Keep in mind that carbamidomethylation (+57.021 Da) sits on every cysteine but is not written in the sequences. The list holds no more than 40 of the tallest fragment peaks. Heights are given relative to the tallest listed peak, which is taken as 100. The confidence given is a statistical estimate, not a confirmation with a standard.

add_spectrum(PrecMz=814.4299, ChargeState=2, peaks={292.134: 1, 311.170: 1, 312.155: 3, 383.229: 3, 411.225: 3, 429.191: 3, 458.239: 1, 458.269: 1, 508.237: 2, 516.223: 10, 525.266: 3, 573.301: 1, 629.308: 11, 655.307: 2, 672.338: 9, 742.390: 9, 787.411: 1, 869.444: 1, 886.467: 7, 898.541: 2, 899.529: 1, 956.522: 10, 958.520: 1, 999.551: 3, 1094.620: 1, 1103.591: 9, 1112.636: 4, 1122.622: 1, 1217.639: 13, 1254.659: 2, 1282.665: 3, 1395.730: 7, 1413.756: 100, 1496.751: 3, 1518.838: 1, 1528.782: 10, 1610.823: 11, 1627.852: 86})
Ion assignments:
- y2 +CL, 292.134
- y3 +H, 429.191
- y4 +S, 516.223
- y5 +L, 629.308
- y6 +L, 742.390
- y7 +K[hydroxyisobutyryl], 956.522
- y8 +F, 1103.591
- y9 +N, 1217.639
- y11 +PV, 1413.756
- y12 +D, 1528.782
- b3 +VDP, 312.155
- b4 +V, 411.225
- b5 +N, 525.266
- b6 +F, 672.338
- b7 +K[hydroxyisobutyryl], 886.467
- b8 +L, 999.551
- b9 +L, 1112.636
- b12 +SHC, 1496.751
- b5-NH3, 508.237
- b6-NH3, 655.307
- b7-NH3, 869.444
- b9-H2O, 1094.620
- a4, 383.229
- parent, 1627.852
- internal-PVN, 311.170
- internal-PVNF, 458.239
Proposed peptide: VDPVNFK[hydroxyisobutyryl]LLSHCL
Reliability: 90%
Molecular formula: C74H118N18O21S
Calculated mass: 1626.8440 Da
Backbone bonds with an ion: 12 of 12
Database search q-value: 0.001
Precursor neutral mass: 1626.845 Da
Termini: one end was not made by the enzyme
Residues whose order the peaks leave open: none

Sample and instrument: Origin (species): Mus musculus. Experimental condition: material: kidney. The proteins underwent trypsin digestion. Spectra were acquired on timsTOF Pro. Peaks come from MaxQuant's processed lists, in which most multiply charged fragments are given as 1+.